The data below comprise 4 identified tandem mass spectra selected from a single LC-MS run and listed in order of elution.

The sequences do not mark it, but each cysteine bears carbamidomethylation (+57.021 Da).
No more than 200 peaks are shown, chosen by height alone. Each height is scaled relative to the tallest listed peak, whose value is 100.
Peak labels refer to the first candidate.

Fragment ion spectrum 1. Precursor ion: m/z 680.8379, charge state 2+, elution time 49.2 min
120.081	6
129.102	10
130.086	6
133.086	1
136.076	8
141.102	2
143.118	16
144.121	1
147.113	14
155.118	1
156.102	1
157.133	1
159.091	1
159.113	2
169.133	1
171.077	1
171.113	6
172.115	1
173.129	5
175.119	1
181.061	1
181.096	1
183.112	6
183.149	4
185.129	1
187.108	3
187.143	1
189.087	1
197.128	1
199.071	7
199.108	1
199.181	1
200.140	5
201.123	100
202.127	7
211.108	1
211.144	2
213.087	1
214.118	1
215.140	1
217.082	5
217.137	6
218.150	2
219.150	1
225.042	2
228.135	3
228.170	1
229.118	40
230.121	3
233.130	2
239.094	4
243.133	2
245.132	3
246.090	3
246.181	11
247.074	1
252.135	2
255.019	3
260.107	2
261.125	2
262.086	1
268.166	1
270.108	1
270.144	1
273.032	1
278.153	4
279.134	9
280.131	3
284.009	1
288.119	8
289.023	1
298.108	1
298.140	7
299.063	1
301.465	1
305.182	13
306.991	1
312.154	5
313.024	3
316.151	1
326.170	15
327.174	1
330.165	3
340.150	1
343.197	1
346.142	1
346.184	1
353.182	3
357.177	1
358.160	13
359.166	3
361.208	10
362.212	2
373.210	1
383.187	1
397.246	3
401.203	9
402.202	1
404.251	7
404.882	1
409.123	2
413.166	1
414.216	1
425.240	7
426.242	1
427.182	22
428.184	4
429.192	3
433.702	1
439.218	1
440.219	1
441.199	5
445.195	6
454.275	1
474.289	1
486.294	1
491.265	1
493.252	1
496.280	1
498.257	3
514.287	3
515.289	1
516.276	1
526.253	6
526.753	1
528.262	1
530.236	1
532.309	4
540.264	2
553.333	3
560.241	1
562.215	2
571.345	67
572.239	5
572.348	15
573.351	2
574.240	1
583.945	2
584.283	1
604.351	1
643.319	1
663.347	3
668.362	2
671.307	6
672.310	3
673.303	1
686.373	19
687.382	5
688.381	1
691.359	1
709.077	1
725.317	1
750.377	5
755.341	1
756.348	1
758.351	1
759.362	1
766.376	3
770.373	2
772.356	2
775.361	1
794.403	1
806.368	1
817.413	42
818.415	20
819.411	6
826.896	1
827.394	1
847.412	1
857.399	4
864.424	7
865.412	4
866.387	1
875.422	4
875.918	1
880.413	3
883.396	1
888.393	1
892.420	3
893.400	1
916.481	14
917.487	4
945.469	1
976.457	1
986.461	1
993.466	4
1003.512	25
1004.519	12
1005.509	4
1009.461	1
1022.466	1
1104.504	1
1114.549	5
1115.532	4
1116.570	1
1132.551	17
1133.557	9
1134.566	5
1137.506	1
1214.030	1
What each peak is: a(2)+ = 201.123; y(5)+ = 571.345; y(7)+ = 817.413; b(2)+ = 229.118; y(9)+ = 1003.512; b(4)-H2O+ = 427.182; y(7)+ iso1 = 818.415; y(6)+ = 686.373; y(10)+ = 1132.551; int DPI = 326.170; y(5)+ iso1 = 572.348; y(8)+ = 916.481; y(1)+ = 147.113; b(3)+ = 358.160; y(9)+ iso1 = 1004.519; y(2)+ = 246.181; y(1)-H2O+ = 129.102; y(3)+ = 361.208; y(10)+ iso1 = 1133.557; a(2)+ iso1 = 202.127; int ES-H2O = 199.071; int PIDV = 425.240; int ESV-H2O = 298.140; b(5)-H2O+ = 526.253; b(4)+ = 445.195; y(1)-NH3+ = 130.086; y(7)+ iso2 = 819.411; y(10)-H2O+ = 1114.549; int DPID = 441.199; int ES = 217.082; y(6)+ iso1 = 687.382; y(10)+ iso2 = 1134.566; y(8)+ iso1 = 917.487; y(10)-NH3+ = 1115.532; b(4)-H2O+ iso1 = 428.184; int PI-CO = 183.149; a(3)+ = 330.165; int SV = 187.108; b(2)+ iso1 = 230.121; y(5)-H2O+ = 553.333; b(3)+ iso1 = 359.166; int SV-CO = 159.113; y(3)+ iso1 = 362.212; int IE = 243.133; int PI = 211.144; y(6)-H2O+ = 668.362; y(5)+ iso2 = 573.351; int MD = 247.074; int VMD = 346.142; int DPI iso1 = 327.174; y(9)-H2O++ = 493.252; int ES-CO = 189.087; y(4)+ = 474.289; b(2)-H2O+ = 211.108; b(3)-H2O+ = 340.150; int ESV = 316.151; y(6)+ iso2 = 688.381; int DP = 213.087; int PIDV iso1 = 426.242; y(2)-H2O+ = 228.170; int IE-CO = 215.140; y(3)-H2O+ = 343.197
Putative IDs:
  N[Deamidated]IESVMDPIDVK (very high, 99%)
Intensity explained: 66%; Bond coverage: 10 of 11; Precursor neutral mass: 1359.661 Da

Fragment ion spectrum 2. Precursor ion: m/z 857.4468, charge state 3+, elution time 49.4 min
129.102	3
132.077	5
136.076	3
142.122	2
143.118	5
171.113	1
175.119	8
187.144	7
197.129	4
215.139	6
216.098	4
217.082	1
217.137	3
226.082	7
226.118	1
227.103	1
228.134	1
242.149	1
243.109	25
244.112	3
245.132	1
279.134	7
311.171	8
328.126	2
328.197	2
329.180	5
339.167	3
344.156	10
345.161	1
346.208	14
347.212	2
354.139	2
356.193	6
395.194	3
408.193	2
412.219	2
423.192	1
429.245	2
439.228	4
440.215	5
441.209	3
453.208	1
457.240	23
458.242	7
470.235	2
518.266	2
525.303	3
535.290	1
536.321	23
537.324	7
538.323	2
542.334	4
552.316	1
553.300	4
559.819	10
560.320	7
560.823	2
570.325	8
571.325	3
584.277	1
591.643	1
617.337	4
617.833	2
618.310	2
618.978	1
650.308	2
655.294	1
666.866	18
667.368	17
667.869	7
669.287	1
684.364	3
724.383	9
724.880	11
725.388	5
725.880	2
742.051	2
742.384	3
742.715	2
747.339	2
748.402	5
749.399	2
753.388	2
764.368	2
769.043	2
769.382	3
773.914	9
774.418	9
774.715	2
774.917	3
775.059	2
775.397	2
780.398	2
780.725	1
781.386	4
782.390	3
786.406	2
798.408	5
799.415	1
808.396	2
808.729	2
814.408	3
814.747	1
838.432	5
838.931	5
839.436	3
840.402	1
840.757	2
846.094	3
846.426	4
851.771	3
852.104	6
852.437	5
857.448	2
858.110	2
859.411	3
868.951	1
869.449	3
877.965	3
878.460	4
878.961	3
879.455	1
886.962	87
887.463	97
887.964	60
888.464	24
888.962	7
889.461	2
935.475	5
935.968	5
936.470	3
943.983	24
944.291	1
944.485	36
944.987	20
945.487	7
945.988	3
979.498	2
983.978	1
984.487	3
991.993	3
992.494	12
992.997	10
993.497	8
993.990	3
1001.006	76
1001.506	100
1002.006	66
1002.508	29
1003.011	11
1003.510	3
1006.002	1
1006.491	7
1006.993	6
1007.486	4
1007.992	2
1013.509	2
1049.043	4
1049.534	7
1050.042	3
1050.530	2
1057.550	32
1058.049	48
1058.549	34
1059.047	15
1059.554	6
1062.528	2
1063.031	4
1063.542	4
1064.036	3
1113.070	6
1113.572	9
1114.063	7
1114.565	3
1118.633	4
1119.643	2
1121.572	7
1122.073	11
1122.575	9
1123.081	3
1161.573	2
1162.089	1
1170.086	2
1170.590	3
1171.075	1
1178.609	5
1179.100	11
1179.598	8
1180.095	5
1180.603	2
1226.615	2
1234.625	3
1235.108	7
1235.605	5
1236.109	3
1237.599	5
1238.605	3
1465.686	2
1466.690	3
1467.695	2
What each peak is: y(17)++ iso1 = 1001.506; y(15)++ iso1 = 887.463; y(15)++ = 886.962; y(17)++ = 1001.006; y(17)++ iso2 = 1002.006; y(15)++ iso2 = 887.964; y(18)++ iso1 = 1058.049; y(16)++ iso1 = 944.485; y(18)++ iso2 = 1058.549; y(18)++ = 1057.550; y(17)++ iso3 = 1002.508; int NQ = 243.109; y(16)++ = 943.983; y(15)++ iso3 = 888.464; b(4)+ = 457.240; y(4)+ = 536.321; y(16)++ iso2 = 944.987; y(11)++ = 666.866; y(11)++ iso1 = 667.368; y(18)++ iso3 = 1059.047; y(17)-NH3++ = 992.494; y(12)++ iso1 = 724.880; y(19)++ iso1 = 1122.073; y(17)-NH3++ iso1 = 992.997; y(9)++ = 559.819; int TNQ = 344.156; y(19)-NH3++ iso1 = 1113.572; y(12)++ = 724.383; y(13)++ iso1 = 774.418; y(13)++ = 773.914; y(19)++ iso2 = 1122.575; y(17)-NH3++ iso2 = 993.497; y(1)+ = 175.119; b(3)-H2O+ = 311.171; b(5)+ = 570.325; y(9)++ iso1 = 560.320; y(11)++ iso2 = 667.869; y(4)+ iso1 = 537.324; a(2)+ = 187.144; y(19)++ = 1121.572; y(16)++ iso3 = 945.487; b(4)+ iso1 = 458.242; b(9)-H2O+ = 1006.491; b(2)+ = 215.139; y(19)-NH3++ = 1113.070; int NQI = 356.193; precursor-NH3+++ iso1 = 852.104; b(4)-NH3+ = 440.215; y(6)+ = 748.402; y(16)-NH3++ iso1 = 935.968; y(20)++ = 1178.609; y(16)-NH3++ = 935.475; y(14)++ = 838.432; precursor-NH3+++ iso2 = 852.437; b(7)+ = 798.408; b(3)+ = 329.180; y(14)++ iso1 = 838.931; y(12)++ iso2 = 725.388; y(18)-NH3++ = 1049.043; b(2)-H2O+ = 197.129; y(15)-NH3++ = 878.460; a(5)+ = 542.334; y(9)+ = 1118.633; y(10)++ = 617.337; b(5)-NH3+ = 553.300; b(7)-NH3+ = 781.386; b(9)-H2O+ iso1 = 1007.486; b(4)-H2O+ = 439.228; int TN = 216.098; y(15)-H2O++ = 877.965; y(19)++ iso3 = 1123.081; b(5)+ iso1 = 571.325; y(14)++ iso2 = 839.436; y(15)-NH3++ iso1 = 878.961; y(16)-NH3++ iso2 = 936.470; y(13)++ iso2 = 774.917; precursor-NH3+++ = 851.771; b(6)+ = 684.364; y(20)-NH3++ iso1 = 1170.590; int NQ iso1 = 244.112; b(7)-NH3+ iso1 = 782.390; y(17)-H2O++ = 991.993; int NQIN = 470.235; a(4)+ = 429.245; y(9)++ iso2 = 560.823; y(9)+ iso1 = 1119.643; y(20)-NH3++ = 1170.086; y(10)++ iso1 = 617.833; b(7)-H2O+ = 780.398; y(4)+ iso2 = 538.323; y(6)+ iso1 = 749.399; precursor+++ = 857.448; int DT = 217.082; int IN = 228.134; int PEVDVD = 655.294; y(15)-NH3++ iso2 = 879.455; b(7)+ iso1 = 799.415; b(5)-H2O+ = 552.316; int PE = 227.103; int QI = 242.149; int TNQ iso1 = 345.161
Putative IDs:
  LTNQINNPEVDVDITRPDTFIR (very high, 99%)
Intensity explained: 80%; Bond coverage: 15 of 21; Precursor neutral mass: 2569.319 Da

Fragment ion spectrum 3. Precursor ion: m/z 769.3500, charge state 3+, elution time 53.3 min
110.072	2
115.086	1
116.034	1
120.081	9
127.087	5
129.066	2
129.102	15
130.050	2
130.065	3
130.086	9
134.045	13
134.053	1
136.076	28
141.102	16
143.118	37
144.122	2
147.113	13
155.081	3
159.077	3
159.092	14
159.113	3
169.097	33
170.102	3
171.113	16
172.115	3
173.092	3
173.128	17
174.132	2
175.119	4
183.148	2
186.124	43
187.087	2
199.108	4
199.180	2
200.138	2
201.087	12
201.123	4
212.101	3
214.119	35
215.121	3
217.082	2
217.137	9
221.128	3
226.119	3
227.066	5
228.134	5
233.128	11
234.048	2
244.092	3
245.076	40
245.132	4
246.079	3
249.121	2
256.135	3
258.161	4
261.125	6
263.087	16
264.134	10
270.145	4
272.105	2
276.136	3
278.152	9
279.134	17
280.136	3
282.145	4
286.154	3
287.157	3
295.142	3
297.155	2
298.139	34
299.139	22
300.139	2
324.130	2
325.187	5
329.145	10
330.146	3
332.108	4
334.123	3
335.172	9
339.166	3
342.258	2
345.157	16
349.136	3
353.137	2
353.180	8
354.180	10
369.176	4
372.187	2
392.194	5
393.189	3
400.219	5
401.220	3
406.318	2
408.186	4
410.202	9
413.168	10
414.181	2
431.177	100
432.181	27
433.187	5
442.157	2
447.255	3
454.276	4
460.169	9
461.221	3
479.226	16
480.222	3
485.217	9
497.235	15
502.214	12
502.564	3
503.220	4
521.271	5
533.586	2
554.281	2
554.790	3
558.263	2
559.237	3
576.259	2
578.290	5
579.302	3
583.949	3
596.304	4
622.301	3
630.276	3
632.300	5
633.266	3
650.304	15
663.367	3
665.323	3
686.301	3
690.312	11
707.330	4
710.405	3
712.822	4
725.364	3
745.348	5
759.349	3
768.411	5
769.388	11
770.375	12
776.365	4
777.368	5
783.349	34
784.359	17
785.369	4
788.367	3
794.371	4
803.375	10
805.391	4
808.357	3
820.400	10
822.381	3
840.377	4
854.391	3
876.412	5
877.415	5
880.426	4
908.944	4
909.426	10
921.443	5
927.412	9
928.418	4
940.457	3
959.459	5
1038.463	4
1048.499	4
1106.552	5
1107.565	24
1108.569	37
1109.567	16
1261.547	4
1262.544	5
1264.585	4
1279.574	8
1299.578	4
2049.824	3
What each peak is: y(4)+ = 431.177; a(2)+ = 186.124; y(2)-H2O+ = 245.076; b(2)+ = 214.119; int PAE = 298.139; y(8)+ = 783.349; y(4)+ iso1 = 432.181; y(8)+ iso1 = 784.359; b(3)+ = 345.157; y(2)+ = 263.087; b(6)+ = 650.304; y(1)+ = 134.045; y(5)+ = 502.214; b(8)-NH3+ = 803.375; int PPS-H2O = 264.134; b(8)+ = 820.400; y(4)-H2O+ = 413.168; Imm-F = 120.081; y(10)+ = 927.412; b(5)-H2O+ = 485.217; int TDDQ = 460.169; int PPSA = 353.180; b(12)+ = 1279.574; b(9)+ = 921.443; b(12)-NH3+ = 1262.544; int PPSAPA = 521.271; y(4)+ iso2 = 433.187; int TDD = 332.108; y(8)+ iso2 = 785.369; y(10)+ iso1 = 928.418; y(9)+ = 840.377; int APAE = 369.176; b(7)+ = 707.330; b(12)-H2O+ = 1261.547; int PPS = 282.145; y(5)+ iso1 = 503.220; b(2)+ iso1 = 215.121; y(2)-H2O+ iso1 = 246.079; y(3)+ = 334.123; y(7)+ = 686.301; a(6)+ = 622.301; int SGPP = 339.166; b(6)-NH3+ = 633.266; int AFG = 276.136; b(4)-H2O+ = 414.181; int QVSG = 372.187; y(1)-H2O+ = 116.034
Putative IDs:
  NVMSAFGLTDDQVSGPPSAPAED with an M+1 precursor (high, 90%)
Intensity explained: 42%; Bond coverage: 16 of 22; Precursor neutral mass: 2305.028 Da (M+1 peak)

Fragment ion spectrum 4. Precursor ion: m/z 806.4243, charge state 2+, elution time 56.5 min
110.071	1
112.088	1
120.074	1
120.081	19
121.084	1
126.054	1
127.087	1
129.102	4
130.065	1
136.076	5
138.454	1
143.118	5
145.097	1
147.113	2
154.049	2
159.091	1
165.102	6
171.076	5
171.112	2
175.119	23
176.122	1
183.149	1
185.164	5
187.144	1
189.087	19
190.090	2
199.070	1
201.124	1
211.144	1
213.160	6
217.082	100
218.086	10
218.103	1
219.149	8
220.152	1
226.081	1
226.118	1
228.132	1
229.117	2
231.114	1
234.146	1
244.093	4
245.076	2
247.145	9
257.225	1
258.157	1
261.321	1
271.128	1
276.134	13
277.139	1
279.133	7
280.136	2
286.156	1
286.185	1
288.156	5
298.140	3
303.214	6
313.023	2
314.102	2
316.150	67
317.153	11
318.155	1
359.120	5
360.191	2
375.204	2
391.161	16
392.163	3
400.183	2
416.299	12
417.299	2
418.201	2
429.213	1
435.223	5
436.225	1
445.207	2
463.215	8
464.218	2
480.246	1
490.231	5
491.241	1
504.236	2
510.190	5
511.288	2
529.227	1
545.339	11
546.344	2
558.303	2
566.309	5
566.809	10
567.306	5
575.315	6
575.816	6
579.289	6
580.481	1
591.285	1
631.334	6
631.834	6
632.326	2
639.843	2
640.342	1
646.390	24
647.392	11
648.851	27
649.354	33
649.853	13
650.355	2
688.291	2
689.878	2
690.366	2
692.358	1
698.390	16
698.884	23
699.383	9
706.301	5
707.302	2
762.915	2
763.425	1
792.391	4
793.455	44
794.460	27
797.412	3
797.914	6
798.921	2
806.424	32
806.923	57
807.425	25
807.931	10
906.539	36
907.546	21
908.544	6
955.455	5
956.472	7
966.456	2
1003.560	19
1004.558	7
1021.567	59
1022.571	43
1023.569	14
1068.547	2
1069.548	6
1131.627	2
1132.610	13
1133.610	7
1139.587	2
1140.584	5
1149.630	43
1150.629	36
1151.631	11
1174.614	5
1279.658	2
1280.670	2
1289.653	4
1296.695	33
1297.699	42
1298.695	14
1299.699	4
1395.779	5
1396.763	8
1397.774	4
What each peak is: b(2)+ = 217.082; b(3)+ = 316.150; y(8)+ = 1021.567; precursor++ iso1 = 806.923; y(6)+ = 793.455; y(8)+ iso1 = 1022.571; y(9)+ = 1149.630; y(10)+ iso1 = 1297.699; y(9)+ iso1 = 1150.629; y(7)+ = 906.539; y(10)++ iso1 = 649.354; y(10)+ = 1296.695; precursor++ = 806.424; y(10)++ = 648.851; y(6)+ iso1 = 794.460; precursor++ iso2 = 807.425; y(5)+ = 646.390; y(1)+ = 175.119; y(7)+ iso1 = 907.546; Imm-F = 120.081; a(2)+ = 189.087; y(8)-H2O+ = 1003.560; int FQD = 391.161; y(11)++ = 698.390; y(10)+ iso2 = 1298.695; y(8)+ iso2 = 1023.569; y(9)-NH3+ = 1132.610; y(10)++ iso2 = 649.853; int FQ = 276.134; y(3)+ = 416.299; y(5)+ iso1 = 647.392; y(4)+ = 545.339; b(3)+ iso1 = 317.153; y(9)+ iso2 = 1151.631; precursor++ iso3 = 807.931; b(2)+ iso1 = 218.086; y(9)-NH3++ = 566.809; int VF = 247.145; int VF-CO = 219.149; b(4)+ = 463.215; y(8)-H2O+ iso1 = 1004.558; y(9)-NH3+ iso1 = 1133.610; y(7)+ iso2 = 908.544; y(2)+ = 303.214; y(9)++ = 575.315; precursor-NH3++ = 797.914; y(9)++ iso1 = 575.816; a(3)+ = 288.156; b(6)+ = 706.301; y(9)-H2O++ = 566.309; a(4)+ = 435.223; int VFQD = 490.231; y(9)-NH3++ iso1 = 567.306; y(11)+ = 1395.779; int QD = 244.093; y(10)+ iso3 = 1299.699; b(3)-H2O+ = 298.140; precursor-H2O++ = 797.412; int FQD iso1 = 392.163; y(10)-NH3+ iso1 = 1280.670; y(11)-NH3++ = 689.878; int EV = 229.117; y(4)+ iso1 = 546.344; y(9)-H2O+ = 1131.627; y(10)++ iso3 = 650.355; b(6)+ iso1 = 707.302; b(8)+ = 966.456; y(3)+ iso1 = 417.299; y(8)++ = 511.288; a(2)+ iso1 = 190.090; b(6)-H2O+ = 688.291; int VFQ = 375.204; y(10)-NH3+ = 1279.658; y(12)++ = 762.915; b(4)+ iso1 = 464.218; y(10)-H2O++ = 639.843; b(4)-H2O+ = 445.207; y(10)-H2O++ iso1 = 640.342; Imm-F iso1 = 121.084; y(2)-NH3+ = 286.185; int FQ iso1 = 277.139; b(5)+ = 591.285; b(3)+ iso2 = 318.155; int EV-CO = 201.124; int VF-CO iso1 = 220.152; a(4)+ iso1 = 436.225; y(1)+ iso1 = 176.122; b(2)-H2O+ = 199.070; Imm-R-NH3 = 112.088
Putative IDs:
  SEVFQDLFTELKR (very high, 99%)
Intensity explained: 85%; Bond coverage: 12 of 12; Precursor neutral mass: 1610.834 Da

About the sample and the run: This sample is of Homo sapiens origin. Fragmentation type: HCD.